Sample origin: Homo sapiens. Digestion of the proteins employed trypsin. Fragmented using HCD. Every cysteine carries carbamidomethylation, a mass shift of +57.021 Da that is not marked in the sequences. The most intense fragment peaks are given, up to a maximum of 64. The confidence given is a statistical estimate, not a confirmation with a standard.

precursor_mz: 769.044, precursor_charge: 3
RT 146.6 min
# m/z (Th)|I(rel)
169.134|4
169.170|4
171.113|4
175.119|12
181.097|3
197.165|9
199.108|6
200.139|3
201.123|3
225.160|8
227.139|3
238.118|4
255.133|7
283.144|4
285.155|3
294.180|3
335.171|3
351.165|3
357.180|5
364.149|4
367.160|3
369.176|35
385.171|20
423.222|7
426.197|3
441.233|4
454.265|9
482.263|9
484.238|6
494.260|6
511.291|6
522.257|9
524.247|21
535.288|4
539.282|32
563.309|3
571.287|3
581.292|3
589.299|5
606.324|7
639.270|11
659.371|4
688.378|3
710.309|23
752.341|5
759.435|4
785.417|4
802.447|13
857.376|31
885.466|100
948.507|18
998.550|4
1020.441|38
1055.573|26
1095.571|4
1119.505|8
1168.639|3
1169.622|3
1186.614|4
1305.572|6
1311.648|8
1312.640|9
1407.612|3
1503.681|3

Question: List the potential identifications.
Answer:
  (carb)-VTYKAPVPTGEVYFADSFDR (very strong, 99%)

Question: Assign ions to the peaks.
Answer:
mz,ion
175.119,y1
524.247,y4
639.270,y5
710.309,y6
857.376,y7
1020.441,y8
1119.505,y9
1305.572,y11
1503.681,y13
752.341,y13^2
535.288,b4
606.324,b5
802.447,b7
1186.614,b11
589.299,b5-NH3
785.417,b7-NH3
294.180,int. PVP
385.171,int. PTGE
484.238,int. PTGEV
581.292,int. PVPTGE

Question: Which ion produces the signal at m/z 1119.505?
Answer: The m/z 1119.505 peak is y9, meaning the last 9 residues (VYFADSFDR), charge 1+.

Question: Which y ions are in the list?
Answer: y1, y4, y5, y6, y7, y8, y9, y11 and y13.